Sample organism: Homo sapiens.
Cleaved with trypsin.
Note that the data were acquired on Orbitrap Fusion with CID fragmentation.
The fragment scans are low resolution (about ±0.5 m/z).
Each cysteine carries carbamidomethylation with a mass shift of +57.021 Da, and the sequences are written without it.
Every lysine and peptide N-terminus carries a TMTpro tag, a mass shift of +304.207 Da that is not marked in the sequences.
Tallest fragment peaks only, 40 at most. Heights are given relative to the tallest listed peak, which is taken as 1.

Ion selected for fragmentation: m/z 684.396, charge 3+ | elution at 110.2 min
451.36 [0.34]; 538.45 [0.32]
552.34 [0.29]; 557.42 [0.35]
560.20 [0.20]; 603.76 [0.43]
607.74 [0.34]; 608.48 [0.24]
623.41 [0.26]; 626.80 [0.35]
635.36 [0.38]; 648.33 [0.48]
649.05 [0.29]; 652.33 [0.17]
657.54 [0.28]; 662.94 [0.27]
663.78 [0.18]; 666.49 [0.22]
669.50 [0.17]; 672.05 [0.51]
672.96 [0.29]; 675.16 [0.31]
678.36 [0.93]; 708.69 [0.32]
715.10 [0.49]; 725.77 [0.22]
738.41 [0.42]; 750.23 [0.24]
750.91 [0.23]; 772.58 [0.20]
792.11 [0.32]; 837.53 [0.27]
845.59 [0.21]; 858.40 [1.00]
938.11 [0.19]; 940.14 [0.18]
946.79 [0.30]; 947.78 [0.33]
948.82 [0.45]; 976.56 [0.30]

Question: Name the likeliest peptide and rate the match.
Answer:
1) SAGLLMVHTVDATK (prob. 98%)

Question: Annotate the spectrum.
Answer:
451.36  y1
552.34  y2
623.41  y3
738.41  y4
837.53  y5
538.45  y7++
976.56  b7
557.42  b8++
607.74  b9++
657.54  b10++
715.10  b11++
750.91  b12++
678.36  precursor-H2O+++

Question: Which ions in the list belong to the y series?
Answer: y1, y2, y3, y4, y5 and y7.

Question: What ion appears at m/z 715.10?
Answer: At m/z 715.10 the ion is b11++, which denotes the first 11 residues (SAGLLMVHTVD), charge 2+.

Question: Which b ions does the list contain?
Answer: b7, b8, b9, b10, b11 and b12.